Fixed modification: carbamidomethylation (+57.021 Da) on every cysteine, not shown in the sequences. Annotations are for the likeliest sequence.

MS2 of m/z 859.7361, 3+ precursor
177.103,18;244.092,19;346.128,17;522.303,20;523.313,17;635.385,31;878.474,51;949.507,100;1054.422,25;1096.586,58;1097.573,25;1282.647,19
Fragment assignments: 522.303 y(4), 635.385 y(5), 878.474 y(7), 949.507 y(8), 1096.586 y(9), 1282.647 y(11), 1054.422 b(10), 244.092 internal-QD, 346.128 internal-SEE
Putative IDs:
- YGGNAM[Oxidation]VSEELQDAFAQDIAYLR (0.90)
Chemical formula: C112H169N29O39S | Intensity explained: 85% | Bond coverage: 7 of 22 | Observed mass: 2576.186 Da

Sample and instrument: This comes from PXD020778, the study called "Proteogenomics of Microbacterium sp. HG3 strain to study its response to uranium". The material is from Microbacterium sp. Sample conditions: strain: HG3. Cleaved with trypsin. The data come from Q Exactive HF.